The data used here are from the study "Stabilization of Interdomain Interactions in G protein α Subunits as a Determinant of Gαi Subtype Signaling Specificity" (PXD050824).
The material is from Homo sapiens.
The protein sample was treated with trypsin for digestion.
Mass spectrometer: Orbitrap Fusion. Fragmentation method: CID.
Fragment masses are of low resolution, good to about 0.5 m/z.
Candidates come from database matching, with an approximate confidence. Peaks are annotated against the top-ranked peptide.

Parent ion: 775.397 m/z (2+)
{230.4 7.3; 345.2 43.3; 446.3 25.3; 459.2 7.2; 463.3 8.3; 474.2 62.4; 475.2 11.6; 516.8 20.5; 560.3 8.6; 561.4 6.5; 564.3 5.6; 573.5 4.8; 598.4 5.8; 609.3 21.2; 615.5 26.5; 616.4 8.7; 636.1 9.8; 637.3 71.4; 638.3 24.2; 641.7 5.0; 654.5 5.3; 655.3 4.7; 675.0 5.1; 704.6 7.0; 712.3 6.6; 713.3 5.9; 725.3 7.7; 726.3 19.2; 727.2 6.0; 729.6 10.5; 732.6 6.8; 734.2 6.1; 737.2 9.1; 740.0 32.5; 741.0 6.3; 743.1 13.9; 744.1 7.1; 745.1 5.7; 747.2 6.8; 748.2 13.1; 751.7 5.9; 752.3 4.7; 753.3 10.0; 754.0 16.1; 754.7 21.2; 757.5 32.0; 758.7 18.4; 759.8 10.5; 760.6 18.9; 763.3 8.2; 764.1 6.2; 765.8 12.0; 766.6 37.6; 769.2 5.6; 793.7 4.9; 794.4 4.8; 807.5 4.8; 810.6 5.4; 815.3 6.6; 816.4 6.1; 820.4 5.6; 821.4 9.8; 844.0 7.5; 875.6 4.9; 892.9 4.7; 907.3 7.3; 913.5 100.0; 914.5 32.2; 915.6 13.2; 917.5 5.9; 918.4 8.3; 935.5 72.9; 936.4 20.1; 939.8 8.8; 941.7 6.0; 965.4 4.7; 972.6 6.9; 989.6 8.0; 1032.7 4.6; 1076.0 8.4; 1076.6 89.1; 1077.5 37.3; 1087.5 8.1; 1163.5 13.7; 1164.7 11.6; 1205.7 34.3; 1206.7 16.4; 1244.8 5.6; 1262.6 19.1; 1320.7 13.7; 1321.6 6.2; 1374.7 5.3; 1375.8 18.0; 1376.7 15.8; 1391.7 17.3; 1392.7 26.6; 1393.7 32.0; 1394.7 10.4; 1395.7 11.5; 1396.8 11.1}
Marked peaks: 615.5 -> y5, 913.5 -> y8, 1076.6 -> y9, 1205.7 -> y10, 345.2 -> b1, 474.2 -> b2, 637.3 -> b3, 821.4 -> b5, 935.5 -> b6, 1032.7 -> b7, 1163.5 -> b8, 1262.6 -> b9, 1375.8 -> b10, 598.4 -> y5-NH3, 917.5 -> b6-H2O, 918.4 -> b6-NH3, 446.3 -> a2, 609.3 -> a3, 766.6 -> p-H2O++, 475.2 -> b2 isotope, 616.4 -> y5 isotope, 638.3 -> b3 isotope, 914.5 -> y8 isotope, 936.4 -> b6 isotope, 1077.5 -> y9 isotope, 1164.7 -> b8 isotope, 1206.7 -> y10 isotope, 1376.7 -> b10 isotope
Match: [TMT6plex]-DEYPSNPMVLR
Certainty: confident, 99%
Mods: a TMT 6/10/11-plex tag on the N-terminus
Chemical formula: C65[13C]4H109N16[15N]O21S
Calculated mass: 1548.7809 Da
Explained intensity: 55%
Protein's organism: Homo sapiens
Order not shown by the fragments: P4-S5